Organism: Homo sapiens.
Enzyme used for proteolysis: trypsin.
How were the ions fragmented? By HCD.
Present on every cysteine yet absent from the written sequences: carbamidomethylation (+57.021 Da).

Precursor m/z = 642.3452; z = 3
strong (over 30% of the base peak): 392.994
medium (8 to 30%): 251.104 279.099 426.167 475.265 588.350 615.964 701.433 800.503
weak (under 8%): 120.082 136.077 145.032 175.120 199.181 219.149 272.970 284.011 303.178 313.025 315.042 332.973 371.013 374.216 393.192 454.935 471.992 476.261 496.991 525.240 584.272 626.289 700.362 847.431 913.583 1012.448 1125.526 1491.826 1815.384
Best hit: DYFVTANSNLVIITAGAR
Estimated probability: 0.99
Other contenders: none found
Formula: C86H137N23O27
Monoisotopic mass: 1924.0054 Da
Precursor mass error: +4.3 ppm
Cleavages seen: 12 of 17
Species: Homo sapiens
Neutral mass: 1924.014 Da
Residues the ladder does not order: D1-Y2, A6-N9, G16-A17
Labelled peaks: y1 = 175.120 | y3 = 303.178 | y4 = 374.216 | y5 = 475.265 | y6 = 588.350 | y7 = 701.433 | y8 = 800.503 | y9 = 913.583 | b2 = 279.099 | b3 = 426.167 | b4 = 525.240 | b5 = 626.289 | b9 = 1012.448 | b10 = 1125.526 | a2 = 251.104 | immonium F = 120.082 | immonium Y = 136.077